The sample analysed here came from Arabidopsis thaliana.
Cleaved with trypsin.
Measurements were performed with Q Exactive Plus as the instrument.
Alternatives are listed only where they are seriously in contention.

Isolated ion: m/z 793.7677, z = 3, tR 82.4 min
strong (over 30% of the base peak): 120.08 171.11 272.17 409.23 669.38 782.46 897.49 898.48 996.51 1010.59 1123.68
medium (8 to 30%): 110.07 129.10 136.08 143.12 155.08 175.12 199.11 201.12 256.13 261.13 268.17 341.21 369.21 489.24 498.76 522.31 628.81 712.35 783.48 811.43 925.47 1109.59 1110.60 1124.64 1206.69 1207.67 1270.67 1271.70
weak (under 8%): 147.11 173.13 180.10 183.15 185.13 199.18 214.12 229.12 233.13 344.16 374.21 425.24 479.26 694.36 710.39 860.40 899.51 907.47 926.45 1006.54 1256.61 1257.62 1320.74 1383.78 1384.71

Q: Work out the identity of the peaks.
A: imm(H) = 110.07, imm(F) = 120.08, internal PG = 155.08, a2 = 171.11, y1 = 175.12, internal AI = 185.13, b2 = 199.11, internal LD-CO = 201.12, internal VN = 214.12, internal LD = 229.12, internal IM[Oxidation]-CO = 233.13, b3 = 256.13, internal IM[Oxidation] = 261.13, internal PGL = 268.17, y2 = 272.17, a4 = 341.21, b4 = 369.21, internal IM[Oxidation]L = 374.21, y3 = 409.23, b6-H2O = 479.26, y4 = 522.31, y5 = 669.38, b9-H2O = 694.36, b9 = 712.35, y6 = 782.46, b10 = 811.43, y7 = 897.49, y16++ = 898.48, b11-H2O = 907.47, b11 = 925.47, b12 = 996.51, y8 = 1010.59, b13 = 1109.59, y9 = 1123.68, y10-CH4SO = 1206.69, b14 = 1256.61, y10 = 1270.67, y11 = 1383.78

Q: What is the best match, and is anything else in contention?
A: TPGLGASGAVNAIM[Oxidation]LLDIFLHPR
Confidence: 98%

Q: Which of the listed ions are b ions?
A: b2, b3, b4, b9, b10, b11, b12, b13 and b14.